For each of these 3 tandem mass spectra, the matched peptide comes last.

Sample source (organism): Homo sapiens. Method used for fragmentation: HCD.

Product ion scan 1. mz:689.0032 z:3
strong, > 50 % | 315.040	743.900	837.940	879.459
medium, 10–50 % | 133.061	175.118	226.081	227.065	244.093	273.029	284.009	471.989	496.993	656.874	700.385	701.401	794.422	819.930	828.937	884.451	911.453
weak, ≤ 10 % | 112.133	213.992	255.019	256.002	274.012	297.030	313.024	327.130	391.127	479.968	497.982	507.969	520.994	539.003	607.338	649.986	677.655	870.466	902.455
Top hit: DQM(ox)STSSVQALAERKNRQ (0.90)
Annotated peaks:
mz,ion
226.081,b2-H2O
227.065,b2-NH3
244.093,b2
327.130,b3-CH4SO
391.127,b3
607.338,y10 2+
656.874,y11 2+
700.385,y12 2+
701.401,y5
743.900,y13 2+
794.422,y14 2+
828.937,y15-H2O 2+
837.940,y15 2+
879.459,y16-CH4SO 2+
884.451,y7-NH3
902.455,y16-H2O 2+
911.453,y16 2+

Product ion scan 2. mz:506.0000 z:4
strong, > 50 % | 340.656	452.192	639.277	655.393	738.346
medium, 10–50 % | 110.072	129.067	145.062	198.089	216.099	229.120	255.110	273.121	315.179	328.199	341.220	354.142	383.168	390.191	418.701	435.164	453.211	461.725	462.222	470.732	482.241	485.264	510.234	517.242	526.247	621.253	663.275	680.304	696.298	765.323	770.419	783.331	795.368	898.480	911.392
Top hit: (ac)-GTDHVEVGSQAGADGTRPPK (0.90)
Annotated peaks:
mz,ion
110.072,imm. H
255.110,int. GSQ-H2O
273.121,int. GSQ
315.179,int. GTR
328.199,y6 2+
341.220,y3
354.142,int. TDH
435.164,b4-H2O
453.211,int. TDHV
485.264,y10 2+
655.393,y6
663.275,b6-H2O
770.419,y7
898.480,y9

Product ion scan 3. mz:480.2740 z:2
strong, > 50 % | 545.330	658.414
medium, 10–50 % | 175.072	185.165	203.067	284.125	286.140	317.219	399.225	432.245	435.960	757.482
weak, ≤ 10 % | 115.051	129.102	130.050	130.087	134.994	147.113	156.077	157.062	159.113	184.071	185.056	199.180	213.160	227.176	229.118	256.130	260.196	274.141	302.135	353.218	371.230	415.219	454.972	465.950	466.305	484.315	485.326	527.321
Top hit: N(deam)SVILDGLK (0.99)
Annotated peaks:
mz,ion
129.102,y1-H2O
130.087,y1-NH3
147.113,y1
175.072,a2
185.056,b2-H2O
185.165,int. VI-CO
199.180,int. IL-CO
203.067,b2
213.160,int. VI
227.176,int. IL
229.118,int. LD
260.196,y2
274.141,a3
284.125,b3-H2O
286.140,int. LDG
302.135,b3
317.219,y3
399.225,int. ILDG
415.219,b4
432.245,y4
527.321,y5-H2O
545.330,y5
658.414,y6
757.482,y7